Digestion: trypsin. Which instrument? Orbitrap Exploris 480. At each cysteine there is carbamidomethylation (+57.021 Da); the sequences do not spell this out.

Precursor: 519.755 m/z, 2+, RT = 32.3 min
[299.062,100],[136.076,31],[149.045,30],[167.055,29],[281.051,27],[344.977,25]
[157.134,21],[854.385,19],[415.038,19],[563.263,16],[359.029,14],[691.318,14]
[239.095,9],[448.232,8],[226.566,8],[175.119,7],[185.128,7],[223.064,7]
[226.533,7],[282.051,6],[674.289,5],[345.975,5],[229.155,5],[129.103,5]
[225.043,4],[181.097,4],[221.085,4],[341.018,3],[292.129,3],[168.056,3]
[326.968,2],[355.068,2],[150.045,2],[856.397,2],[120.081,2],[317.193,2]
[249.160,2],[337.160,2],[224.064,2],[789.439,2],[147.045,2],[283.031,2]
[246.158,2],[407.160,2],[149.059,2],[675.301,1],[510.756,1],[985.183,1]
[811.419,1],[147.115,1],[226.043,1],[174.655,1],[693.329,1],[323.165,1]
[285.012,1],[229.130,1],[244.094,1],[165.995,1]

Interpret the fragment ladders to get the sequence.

The precursor ion (m/z 519.755, charge 2+) has a neutral mass of 1037.495 Da.

Series: y; read from: C-terminus; start: water plus a proton (19.018):
y1 175.119: +156.101 = R
y2 246.158: +71.039 = A
y3 317.193: +71.035 = A
y4 448.232: +131.039 = M
y5 563.263: +115.031 = D
y6 691.318: +128.055 = Q
y7 854.385: +163.067 = Y
MH+ minus the last y ion: 184.12 = maybe A + L/I; order not shown

These singly charged ions give only part of the sequence: [184.12 Da]YQDMAAR.

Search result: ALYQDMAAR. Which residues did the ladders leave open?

184.12 = AL (calculated 184.121)
Peptide mass: 1037.496 Da (calculated).

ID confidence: confident, 99%
Identified fragments: 136.076 -> imm(Y), 157.134 -> a2, 175.119 -> y1, 185.128 -> b2, 229.130 -> y2-NH3, 246.158 -> y2, 317.193 -> y3, 337.160 -> y6-H2O 2+, 448.232 -> y4, 510.756 -> prec-H2O 2+, 563.263 -> y5, 674.289 -> y6-NH3, 691.318 -> y6, 854.385 -> y7